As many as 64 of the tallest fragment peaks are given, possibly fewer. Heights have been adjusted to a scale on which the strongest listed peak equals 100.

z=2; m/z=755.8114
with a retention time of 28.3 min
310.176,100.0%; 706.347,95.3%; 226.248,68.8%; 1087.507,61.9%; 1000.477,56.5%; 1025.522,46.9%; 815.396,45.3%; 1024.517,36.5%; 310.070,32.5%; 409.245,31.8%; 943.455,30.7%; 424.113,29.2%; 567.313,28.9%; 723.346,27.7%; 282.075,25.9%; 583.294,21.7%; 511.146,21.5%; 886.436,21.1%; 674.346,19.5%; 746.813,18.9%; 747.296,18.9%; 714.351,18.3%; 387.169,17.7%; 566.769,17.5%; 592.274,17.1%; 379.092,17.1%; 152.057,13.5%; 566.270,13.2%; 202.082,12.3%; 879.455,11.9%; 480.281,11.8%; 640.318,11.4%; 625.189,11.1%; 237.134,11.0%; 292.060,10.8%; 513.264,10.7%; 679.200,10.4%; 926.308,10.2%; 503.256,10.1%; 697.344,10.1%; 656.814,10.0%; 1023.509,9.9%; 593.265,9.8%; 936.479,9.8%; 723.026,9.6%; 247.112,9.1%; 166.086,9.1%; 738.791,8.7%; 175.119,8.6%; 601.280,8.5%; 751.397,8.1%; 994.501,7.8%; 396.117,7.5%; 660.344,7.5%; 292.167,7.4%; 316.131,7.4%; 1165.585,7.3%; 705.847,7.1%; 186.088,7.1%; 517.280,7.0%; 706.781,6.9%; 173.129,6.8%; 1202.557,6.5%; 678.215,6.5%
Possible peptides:
#1 C(+47.98)SANSGGATM(+15.99)SAVYK, highly likely
PTMs: trioxidation on C1 and oxidation on M10
Calculated mass: 1509.6076 Da
Precursor mass error: +0.5 ppm
Matched intensity: 53%
Bonds covered: 11 of 14
Taxon: Arabidopsis thaliana
Measured neutral mass: 1509.608 Da
Residues whose order the peaks leave open: C1-A3, Y14-K15
Labelled peaks: 310.176 y2 | 1087.507 y11 | 1000.477 y10 | 815.396 y7 | 310.070 b3 | 409.245 y3 | 943.455 y9 | 424.113 b4 | 567.313 y5 | 282.075 a3 | 511.146 b5 | 886.436 y8 | 747.296 parent-NH3++ | 714.351 y6 | 592.274 y12-H2O++ | 202.082 NS internal | 879.455 y9-CH4SO | 480.281 y4 | 625.189 b7 | 292.060 b3-H2O | 679.200 b8-NH3 | 1023.509 y11-CH4SO | 936.479 y10-CH4SO | 601.280 y12++ | 751.397 y7-CH4SO | 396.117 a4 | 292.167 y2-H2O | 186.088 AN internal | 678.215 b8-H2O

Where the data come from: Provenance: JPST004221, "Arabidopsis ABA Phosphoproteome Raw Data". The material is from Arabidopsis thaliana. Peptides were generated by digestion with trypsin. Measured on Q Exactive (HCD).